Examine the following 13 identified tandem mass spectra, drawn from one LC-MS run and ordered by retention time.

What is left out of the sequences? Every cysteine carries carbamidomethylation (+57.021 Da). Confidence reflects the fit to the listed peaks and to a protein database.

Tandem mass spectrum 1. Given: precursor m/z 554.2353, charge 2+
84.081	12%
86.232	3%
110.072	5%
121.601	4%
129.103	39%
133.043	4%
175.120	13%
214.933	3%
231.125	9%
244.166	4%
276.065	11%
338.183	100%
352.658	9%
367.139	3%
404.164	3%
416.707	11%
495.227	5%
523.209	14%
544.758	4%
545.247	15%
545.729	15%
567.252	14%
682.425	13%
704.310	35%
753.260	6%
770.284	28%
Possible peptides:
#1 CDKHNDYR	99%
Peak labels: {"y1": 175.120, "y2": 338.183, "y4": 567.252, "y5": 704.310, "y5^2": 352.658, "y6^2": 416.707, "b2": 276.065, "b3": 404.164, "b6": 770.284, "b4-H2O": 523.209, "b6-NH3": 753.260, "a1": 133.043, "int DKHN": 495.227, "K-NH3 immonium": 84.081, "H immonium": 110.072}

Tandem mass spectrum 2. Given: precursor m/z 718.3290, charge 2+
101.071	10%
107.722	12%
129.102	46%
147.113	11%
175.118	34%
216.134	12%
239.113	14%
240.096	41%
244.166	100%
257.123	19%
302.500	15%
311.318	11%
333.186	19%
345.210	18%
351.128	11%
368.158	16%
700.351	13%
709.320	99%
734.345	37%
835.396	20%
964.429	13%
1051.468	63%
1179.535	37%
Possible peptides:
#1 QQQSETCQTTPK	99%
Peak labels: {"y1": 147.113, "y2": 244.166, "y3": 345.210, "y6": 734.345, "y7": 835.396, "y8": 964.429, "y9": 1051.468, "y10": 1179.535, "b2": 257.123, "y1-H2O": 129.102, "b2-H2O": 239.113, "b2-NH3": 240.096, "b3-NH3": 368.158, "a1": 101.071, "precursor-H2O^2": 709.320}

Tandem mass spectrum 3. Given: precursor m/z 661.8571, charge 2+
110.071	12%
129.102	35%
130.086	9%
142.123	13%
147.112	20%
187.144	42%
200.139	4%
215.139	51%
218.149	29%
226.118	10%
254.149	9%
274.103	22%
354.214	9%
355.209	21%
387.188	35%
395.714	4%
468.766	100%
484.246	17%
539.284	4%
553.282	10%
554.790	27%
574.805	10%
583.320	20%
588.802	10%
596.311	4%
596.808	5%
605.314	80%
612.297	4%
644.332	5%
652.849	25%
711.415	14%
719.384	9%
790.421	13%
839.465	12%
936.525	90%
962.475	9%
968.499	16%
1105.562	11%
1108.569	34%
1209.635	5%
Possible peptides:
#1 ITGDPQKVEHAK	99%
Peak labels: {"y1": 147.112, "y2": 218.149, "y3": 355.209, "y5": 583.320, "y6": 711.415, "y8": 936.525, "y8^2": 468.766, "y10": 1108.569, "y10^2": 554.790, "y11^2": 605.314, "b2": 215.139, "b4": 387.188, "b6": 612.297, "b8": 839.465, "b9": 968.499, "b10": 1105.562, "b10^2": 553.282, "b11^2": 588.802, "y1-H2O": 129.102, "y1-NH3": 130.086, "y2-H2O": 200.139, "y11-H2O^2": 596.311, "b3-H2O": 254.149, "a2": 187.144, "precursor-H2O^2": 652.849, "int PQ": 226.118, "int TGD": 274.103, "int PQK": 354.214, "int PQKVEH": 719.384, "H immonium": 110.071, "y11-H2O^2 isotope": 596.808}

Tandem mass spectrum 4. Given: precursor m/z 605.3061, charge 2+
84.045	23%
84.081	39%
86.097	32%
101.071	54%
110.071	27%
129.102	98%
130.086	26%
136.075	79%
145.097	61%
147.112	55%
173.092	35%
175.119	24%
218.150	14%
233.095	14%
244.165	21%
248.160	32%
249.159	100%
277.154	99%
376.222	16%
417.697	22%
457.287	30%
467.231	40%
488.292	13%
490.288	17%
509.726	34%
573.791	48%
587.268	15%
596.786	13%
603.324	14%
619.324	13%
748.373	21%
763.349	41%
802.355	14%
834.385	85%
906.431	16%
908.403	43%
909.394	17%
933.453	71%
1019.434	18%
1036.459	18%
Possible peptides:
#1 YLVACDANRK	99%
Peak labels: {"y1": 147.112, "y4": 488.292, "y5": 603.324, "y6": 763.349, "y7": 834.385, "y7^2": 417.697, "y8": 933.453, "y8^2": 467.231, "b2": 277.154, "b3": 376.222, "y1-H2O": 129.102, "y1-NH3": 130.086, "a2": 249.159, "precursor-NH3^2": 596.786, "K-NH3 immonium": 84.081, "L/I immonium": 86.097, "Y immonium": 136.075}

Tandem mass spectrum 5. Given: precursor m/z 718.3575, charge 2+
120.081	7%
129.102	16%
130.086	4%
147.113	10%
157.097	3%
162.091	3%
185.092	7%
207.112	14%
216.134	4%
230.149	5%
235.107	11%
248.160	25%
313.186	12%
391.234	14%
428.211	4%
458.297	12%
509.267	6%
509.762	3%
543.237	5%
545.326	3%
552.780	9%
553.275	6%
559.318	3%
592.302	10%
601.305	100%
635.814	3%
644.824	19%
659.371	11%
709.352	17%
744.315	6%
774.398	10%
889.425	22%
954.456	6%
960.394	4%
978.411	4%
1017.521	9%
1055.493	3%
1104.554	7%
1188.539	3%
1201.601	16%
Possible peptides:
#1 FSPSKDDGGSPITK	99%
Peak labels: {"y1": 147.113, "y2": 248.160, "y4": 458.297, "y5": 545.326, "y7": 659.371, "y8": 774.398, "y9": 889.425, "y10": 1017.521, "y10^2": 509.267, "y11": 1104.554, "y11^2": 552.780, "y12": 1201.601, "y12^2": 601.305, "y13^2": 644.824, "b2": 235.107, "b10": 978.411, "b12": 1188.539, "y1-H2O": 129.102, "y1-NH3": 130.086, "y2-H2O": 230.149, "y12-H2O^2": 592.302, "y13-H2O^2": 635.814, "b10-H2O": 960.394, "a2": 207.112, "precursor-H2O^2": 709.352, "int SP-CO": 157.097, "int SP": 185.092, "int SK": 216.134, "int PSK": 313.186, "int PSKD": 428.211, "int PSKDD": 543.237, "F immonium": 120.081}

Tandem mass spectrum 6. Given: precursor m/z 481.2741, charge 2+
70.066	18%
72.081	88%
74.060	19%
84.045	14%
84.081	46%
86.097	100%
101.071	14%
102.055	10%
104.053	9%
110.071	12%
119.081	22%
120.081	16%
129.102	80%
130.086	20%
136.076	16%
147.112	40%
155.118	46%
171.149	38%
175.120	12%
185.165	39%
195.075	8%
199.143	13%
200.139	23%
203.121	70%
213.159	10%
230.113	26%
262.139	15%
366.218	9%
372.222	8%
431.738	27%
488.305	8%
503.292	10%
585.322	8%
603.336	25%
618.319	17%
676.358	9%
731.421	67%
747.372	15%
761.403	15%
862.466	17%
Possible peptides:
#1 VMKDILDK	99%
Peak labels: {"y1": 147.112, "y2": 262.139, "y4": 488.305, "y5": 603.336, "y6": 731.421, "y6^2": 366.218, "y7": 862.466, "y7^2": 431.738, "y1-H2O": 129.102, "y1-NH3": 130.086, "y5-H2O": 585.322, "a2": 203.121, "V immonium": 72.081, "K-NH3 immonium": 84.081, "L/I immonium": 86.097, "M immonium": 104.053}

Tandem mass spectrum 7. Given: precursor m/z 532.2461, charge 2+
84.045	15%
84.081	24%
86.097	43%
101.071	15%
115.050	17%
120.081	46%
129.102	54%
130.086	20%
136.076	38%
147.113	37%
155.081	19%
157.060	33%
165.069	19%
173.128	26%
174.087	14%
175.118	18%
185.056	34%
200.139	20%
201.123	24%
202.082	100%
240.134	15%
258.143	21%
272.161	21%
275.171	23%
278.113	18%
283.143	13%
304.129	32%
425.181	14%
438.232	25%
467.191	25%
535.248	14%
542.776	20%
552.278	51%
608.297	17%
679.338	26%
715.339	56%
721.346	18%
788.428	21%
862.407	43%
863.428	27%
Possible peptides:
#1 SNFYNYQK	99%
Peak labels: {"y1": 147.113, "y2": 275.171, "y3": 438.232, "y4": 552.278, "y5": 715.339, "y6": 862.407, "b2": 202.082, "y1-H2O": 129.102, "y1-NH3": 130.086, "y2-NH3": 258.143, "y4-NH3": 535.248, "b2-NH3": 185.056, "a2": 174.087, "int YN": 278.113, "int NFY": 425.181, "Q-NH3 immonium": 84.045, "K-NH3 immonium": 84.081, "Q immonium": 101.071, "F immonium": 120.081, "Y immonium": 136.076}

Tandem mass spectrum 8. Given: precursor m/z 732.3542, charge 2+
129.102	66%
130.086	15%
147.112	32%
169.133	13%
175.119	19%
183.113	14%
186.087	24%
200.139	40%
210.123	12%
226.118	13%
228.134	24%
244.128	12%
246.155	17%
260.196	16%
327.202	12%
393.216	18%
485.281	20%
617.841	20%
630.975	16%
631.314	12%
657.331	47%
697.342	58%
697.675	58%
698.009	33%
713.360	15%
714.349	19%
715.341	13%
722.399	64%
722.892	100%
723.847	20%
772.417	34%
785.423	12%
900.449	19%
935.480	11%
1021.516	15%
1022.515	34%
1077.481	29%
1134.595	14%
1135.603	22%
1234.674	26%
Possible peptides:
#1 ANANASYPNSLDVK	90%
Peak labels: {"y1": 147.112, "y7": 772.417, "y8": 935.480, "y9": 1022.515, "b2": 186.087, "y1-H2O": 129.102, "y1-NH3": 130.086, "precursor-NH3^2": 723.847}

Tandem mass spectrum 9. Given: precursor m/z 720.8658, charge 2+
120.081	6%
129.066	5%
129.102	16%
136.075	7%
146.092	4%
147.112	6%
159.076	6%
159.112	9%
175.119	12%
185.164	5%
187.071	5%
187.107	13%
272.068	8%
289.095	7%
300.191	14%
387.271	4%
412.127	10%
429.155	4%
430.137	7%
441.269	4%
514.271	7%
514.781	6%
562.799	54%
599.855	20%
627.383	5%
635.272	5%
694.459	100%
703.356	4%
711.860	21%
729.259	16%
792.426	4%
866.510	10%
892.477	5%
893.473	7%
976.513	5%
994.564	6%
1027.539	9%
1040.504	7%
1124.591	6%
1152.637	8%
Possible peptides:
#1 QCGTQGDPPLLVR	99%
Peak labels: {"y1": 175.119, "y3": 387.271, "y6": 694.459, "y8": 866.510, "y9": 994.564, "y11": 1152.637, "b2": 289.095, "b2-NH3": 272.068, "b4-H2O": 429.155, "b4-NH3": 430.137, "b7-H2O": 729.259, "precursor-H2O^2": 711.860, "int GT": 159.076}

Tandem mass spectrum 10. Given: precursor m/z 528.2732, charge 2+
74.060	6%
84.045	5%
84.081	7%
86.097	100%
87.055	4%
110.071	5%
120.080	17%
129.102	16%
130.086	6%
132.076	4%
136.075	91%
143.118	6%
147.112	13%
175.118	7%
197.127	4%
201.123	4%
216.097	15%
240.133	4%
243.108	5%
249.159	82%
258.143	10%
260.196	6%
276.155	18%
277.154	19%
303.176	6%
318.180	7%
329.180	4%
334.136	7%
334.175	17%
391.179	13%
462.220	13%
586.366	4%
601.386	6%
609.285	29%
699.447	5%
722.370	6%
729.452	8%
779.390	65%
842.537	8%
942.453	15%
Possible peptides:
#1 LYGIFADEK	99%
Peak labels: {"y1": 147.112, "y2": 276.155, "y3": 391.179, "y4": 462.220, "y5": 609.285, "y6": 722.370, "y7": 779.390, "y8": 942.453, "b2": 277.154, "b3": 334.175, "y1-H2O": 129.102, "y1-NH3": 130.086, "y2-H2O": 258.143, "a2": 249.159, "int GIF": 318.180, "int FAD": 334.136, "E-H2O immonium": 84.045, "K-NH3 immonium": 84.081, "L/I immonium": 86.097, "F immonium": 120.080, "Y immonium": 136.075}

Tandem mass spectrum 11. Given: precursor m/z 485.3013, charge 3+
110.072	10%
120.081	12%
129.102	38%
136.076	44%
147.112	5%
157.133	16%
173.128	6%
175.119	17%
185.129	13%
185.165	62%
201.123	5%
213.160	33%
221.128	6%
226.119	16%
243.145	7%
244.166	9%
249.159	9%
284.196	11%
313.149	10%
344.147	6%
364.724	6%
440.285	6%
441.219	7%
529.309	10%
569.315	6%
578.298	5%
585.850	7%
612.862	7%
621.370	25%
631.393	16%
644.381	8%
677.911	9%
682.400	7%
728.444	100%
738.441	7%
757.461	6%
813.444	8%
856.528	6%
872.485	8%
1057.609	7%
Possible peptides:
#1 VLALSNKPPFLVR	99%
Peak labels: {"y1": 175.119, "y5": 631.393, "y6": 728.444, "y6^2": 364.724, "y7": 856.528, "y9": 1057.609, "y9^2": 529.309, "y10^2": 585.850, "y11^2": 621.370, "y12^2": 677.911, "b2": 213.160, "b3": 284.196, "y11-NH3^2": 612.862, "a2": 185.165, "int LA-CO": 157.133, "int LS-CO": 173.128, "int LA": 185.129, "int LS": 201.123, "int NK": 243.145, "F immonium": 120.081}

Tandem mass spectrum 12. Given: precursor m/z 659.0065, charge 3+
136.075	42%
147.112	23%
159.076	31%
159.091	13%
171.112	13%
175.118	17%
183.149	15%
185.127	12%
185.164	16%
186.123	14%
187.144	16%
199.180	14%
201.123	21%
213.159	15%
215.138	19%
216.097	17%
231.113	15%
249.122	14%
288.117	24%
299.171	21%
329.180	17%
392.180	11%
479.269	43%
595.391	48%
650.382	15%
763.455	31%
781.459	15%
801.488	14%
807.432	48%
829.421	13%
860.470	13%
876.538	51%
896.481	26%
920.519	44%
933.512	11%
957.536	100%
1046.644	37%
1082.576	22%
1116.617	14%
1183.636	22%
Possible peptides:
#1 SAEIYDITSVDGLDVIHK	90%
Peak labels: {"y1": 147.112, "y7": 781.459, "y8": 896.481, "y10": 1082.576, "y11": 1183.636, "b2": 159.076, "b3": 288.117, "y7-H2O": 763.455, "int IYD": 392.180, "Y immonium": 136.075}

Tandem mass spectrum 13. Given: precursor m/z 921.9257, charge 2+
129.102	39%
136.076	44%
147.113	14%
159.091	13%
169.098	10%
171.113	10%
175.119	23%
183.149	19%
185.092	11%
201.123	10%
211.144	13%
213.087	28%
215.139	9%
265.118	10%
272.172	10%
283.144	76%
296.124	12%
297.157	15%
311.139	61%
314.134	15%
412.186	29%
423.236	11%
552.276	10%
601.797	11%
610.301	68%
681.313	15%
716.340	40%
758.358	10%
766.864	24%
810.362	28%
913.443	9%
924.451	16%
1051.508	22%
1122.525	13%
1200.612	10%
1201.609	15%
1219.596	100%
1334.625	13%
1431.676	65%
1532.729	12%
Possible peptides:
#1 FYTPDPAQLEEEFTR	90%
Peak labels: {"y1": 175.119, "y3": 423.236, "y4": 552.276, "y5": 681.313, "y6": 810.362, "y8": 1051.508, "y10": 1219.596, "y10^2": 610.301, "y11": 1334.625, "y12": 1431.676, "y12^2": 716.340, "y13": 1532.729, "y13^2": 766.864, "b2": 311.139, "b3": 412.186, "y13-NH3^2": 758.358, "a2": 283.144, "int PA": 169.098, "int PD-CO": 185.092, "int PD": 213.087, "int YT": 265.118, "int TPD-H2O": 296.124, "int PAQ": 297.157, "int TPD": 314.134, "Y immonium": 136.076}

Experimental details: Organism of origin: Nasonia vitripennis. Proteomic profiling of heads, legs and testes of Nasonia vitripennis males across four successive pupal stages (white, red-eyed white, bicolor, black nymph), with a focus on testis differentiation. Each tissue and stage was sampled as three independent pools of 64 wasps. Proteolytic enzyme: trypsin. Spectrometer: Q Exactive HF.